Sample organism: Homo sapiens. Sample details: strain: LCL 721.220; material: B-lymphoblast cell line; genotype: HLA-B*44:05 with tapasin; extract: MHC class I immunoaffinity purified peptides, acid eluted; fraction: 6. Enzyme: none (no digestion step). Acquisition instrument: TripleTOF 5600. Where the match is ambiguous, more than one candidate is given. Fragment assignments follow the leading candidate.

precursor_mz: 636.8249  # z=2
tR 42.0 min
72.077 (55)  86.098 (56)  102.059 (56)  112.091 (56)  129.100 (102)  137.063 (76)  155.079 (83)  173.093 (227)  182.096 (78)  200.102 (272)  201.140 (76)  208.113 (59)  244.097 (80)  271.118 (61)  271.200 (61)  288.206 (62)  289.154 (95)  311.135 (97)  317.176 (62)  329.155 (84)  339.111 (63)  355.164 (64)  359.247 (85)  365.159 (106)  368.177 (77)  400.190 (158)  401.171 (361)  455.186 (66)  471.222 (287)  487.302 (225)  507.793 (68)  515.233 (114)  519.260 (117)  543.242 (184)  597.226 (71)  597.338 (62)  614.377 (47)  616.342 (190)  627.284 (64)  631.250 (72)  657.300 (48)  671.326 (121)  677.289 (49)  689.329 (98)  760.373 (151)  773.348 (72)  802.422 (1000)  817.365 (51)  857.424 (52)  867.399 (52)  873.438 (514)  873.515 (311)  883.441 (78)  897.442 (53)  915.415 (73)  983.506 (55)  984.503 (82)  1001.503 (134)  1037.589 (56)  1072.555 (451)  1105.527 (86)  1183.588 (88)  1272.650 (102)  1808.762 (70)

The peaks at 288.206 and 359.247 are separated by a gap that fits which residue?
For a gap of 71.041, the match is alanine (A), with residue mass 71.037.

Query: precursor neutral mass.
The m/z less the proton mass (1.00728), all multiplied by 2, is 1271.635 Da.

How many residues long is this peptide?
11 residues.

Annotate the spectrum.
y2 at 288.206 | y3 at 359.247 | y4 at 487.302 | y5 at 616.342 | y6 at 802.422 | y8 at 1001.503 | y9 at 1072.555 | b4 at 400.190 | b5 at 471.222 | b6 at 657.300 | y8-H2O at 983.506 | y8-NH3 at 984.503 | y10-H2O at 1183.588 | a2 at 173.093 | imm(L/I) at 86.098

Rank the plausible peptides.
AEAQAWEQARL
How sure: 99%
Close rivals: none close

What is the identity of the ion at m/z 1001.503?
The annotation at m/z 1001.503 is y8, which stands for the last 8 residues (QAWEQARL), charge 1+.

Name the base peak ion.
m/z 802.422 is assigned as y6, that is, the last 6 residues (WEQARL), charge 1+.

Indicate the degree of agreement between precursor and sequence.
The theoretical m/z is 636.8202, which gives an error of +7.4 ppm.

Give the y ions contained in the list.
y2, y3, y4, y5, y6, y8 and y9.